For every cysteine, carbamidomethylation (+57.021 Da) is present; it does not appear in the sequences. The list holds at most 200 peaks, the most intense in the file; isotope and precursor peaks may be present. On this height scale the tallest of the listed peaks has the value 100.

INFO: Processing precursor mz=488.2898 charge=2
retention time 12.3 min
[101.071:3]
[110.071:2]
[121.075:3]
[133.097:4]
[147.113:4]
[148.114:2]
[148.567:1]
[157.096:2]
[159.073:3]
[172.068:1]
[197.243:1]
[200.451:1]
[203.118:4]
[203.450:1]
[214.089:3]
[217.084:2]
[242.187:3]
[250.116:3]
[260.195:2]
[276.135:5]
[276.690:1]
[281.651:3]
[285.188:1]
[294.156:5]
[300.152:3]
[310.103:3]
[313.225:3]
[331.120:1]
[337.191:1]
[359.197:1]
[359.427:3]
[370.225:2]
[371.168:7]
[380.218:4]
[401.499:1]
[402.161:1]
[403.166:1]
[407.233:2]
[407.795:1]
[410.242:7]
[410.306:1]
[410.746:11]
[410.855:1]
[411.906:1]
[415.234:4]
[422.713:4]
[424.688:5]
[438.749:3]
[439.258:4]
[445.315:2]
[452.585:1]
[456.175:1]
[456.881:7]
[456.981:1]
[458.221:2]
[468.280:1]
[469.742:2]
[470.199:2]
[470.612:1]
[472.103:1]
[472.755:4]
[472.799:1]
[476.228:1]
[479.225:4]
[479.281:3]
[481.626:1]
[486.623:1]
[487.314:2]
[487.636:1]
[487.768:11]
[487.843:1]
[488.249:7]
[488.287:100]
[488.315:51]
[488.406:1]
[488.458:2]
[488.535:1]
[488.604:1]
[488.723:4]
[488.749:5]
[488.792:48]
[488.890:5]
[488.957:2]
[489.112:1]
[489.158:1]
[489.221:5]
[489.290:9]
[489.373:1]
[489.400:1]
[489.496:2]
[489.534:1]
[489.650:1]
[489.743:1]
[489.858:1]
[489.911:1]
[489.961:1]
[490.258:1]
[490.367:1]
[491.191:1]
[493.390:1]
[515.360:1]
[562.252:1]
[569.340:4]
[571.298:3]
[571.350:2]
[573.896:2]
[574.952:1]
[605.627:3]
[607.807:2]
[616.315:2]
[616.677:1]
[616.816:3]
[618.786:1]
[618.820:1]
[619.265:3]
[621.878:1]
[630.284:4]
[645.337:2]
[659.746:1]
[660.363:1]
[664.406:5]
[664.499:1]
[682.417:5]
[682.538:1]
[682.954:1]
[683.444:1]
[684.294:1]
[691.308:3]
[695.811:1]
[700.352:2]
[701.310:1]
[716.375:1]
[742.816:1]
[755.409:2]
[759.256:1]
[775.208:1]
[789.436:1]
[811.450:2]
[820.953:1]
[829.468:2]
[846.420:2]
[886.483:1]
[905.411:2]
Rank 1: VGHLTHALK
Probability correct: 0.99
PTMs: none | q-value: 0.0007 | From protein: Acetyl-CoA acetyltransferase, mitochondrial (ACAT1, P24752) | Taxon: Homo sapiens | Neutral mass: 974.565 Da | Residues whose order the peaks leave open: none
Ion assignments: 110.071 [immonium H], 147.113 [y1], 157.096 [b2], 260.195 [y2], 294.156 [b3], 407.233 [b4], 410.242 [y7^2+], 415.234 [b8^2+], 438.749 [y8^2+], 468.280 [y4], 479.281 [parent-18^2+], 488.287 [parent^2+], 569.340 [y5], 645.337 [b6], 664.406 [y6-18], 682.417 [y6], 716.375 [b7], 811.450 [b8-18], 829.468 [b8]

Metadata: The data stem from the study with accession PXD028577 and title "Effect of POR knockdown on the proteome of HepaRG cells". Derived from Homo sapiens. Experimental condition: strain: HepaRG; material: differentiated HepaRG cells; genotype: vector control. Protein digestion was performed with trypsin. Measurements were performed with 6550 iFunnel Q-TOF LC/MS as the instrument.